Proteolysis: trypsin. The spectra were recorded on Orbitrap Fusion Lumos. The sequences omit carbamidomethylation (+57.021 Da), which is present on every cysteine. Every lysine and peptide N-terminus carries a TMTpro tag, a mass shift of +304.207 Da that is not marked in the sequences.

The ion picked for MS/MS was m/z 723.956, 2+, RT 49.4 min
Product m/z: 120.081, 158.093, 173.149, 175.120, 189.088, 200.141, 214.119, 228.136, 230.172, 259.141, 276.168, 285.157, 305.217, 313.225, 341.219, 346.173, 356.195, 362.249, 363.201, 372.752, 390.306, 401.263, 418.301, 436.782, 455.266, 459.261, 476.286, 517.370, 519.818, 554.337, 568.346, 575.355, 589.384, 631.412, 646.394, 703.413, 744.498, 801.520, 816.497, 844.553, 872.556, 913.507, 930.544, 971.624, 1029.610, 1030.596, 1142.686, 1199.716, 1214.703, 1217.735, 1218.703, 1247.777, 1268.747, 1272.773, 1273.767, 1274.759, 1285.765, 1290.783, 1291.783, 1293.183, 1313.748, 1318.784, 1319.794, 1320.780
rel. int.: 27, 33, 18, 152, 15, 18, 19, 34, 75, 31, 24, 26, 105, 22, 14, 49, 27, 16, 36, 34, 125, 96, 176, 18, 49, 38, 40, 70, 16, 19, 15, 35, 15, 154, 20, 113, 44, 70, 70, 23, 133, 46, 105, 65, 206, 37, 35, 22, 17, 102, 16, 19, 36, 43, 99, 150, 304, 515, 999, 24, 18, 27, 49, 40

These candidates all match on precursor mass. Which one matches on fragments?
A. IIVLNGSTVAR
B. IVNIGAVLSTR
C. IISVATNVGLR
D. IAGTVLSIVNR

B, that is, IVNIGAVLSTR. Totals of matched b and y ions: 4 for A, 17 for B, 4 for C and 4 for D.

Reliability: high
Fragment assignments: 158.09 y1-NH3 | 175.12 y1 | 228.14 internal-GAV | 259.14 y2-NH3 | 276.17 y2 | 285.16 internal-NIG | 305.22 tag ion | 341.22 internal-IGAV | 346.17 y3-NH3 | 356.20 internal-NIGA | 363.20 y3 | 390.31 a1 | 418.30 b1 | 459.26 y4-NH3 | 476.29 y4 | 517.37 b2 | 575.36 y5 | 631.41 b3 | 646.39 y6 | 703.41 y7 | 744.50 b4 | 801.52 b5 | 816.50 y8 | 872.56 b6 | 913.51 y9-NH3 | 930.54 y9 | 971.62 b7 | 1029.61 y10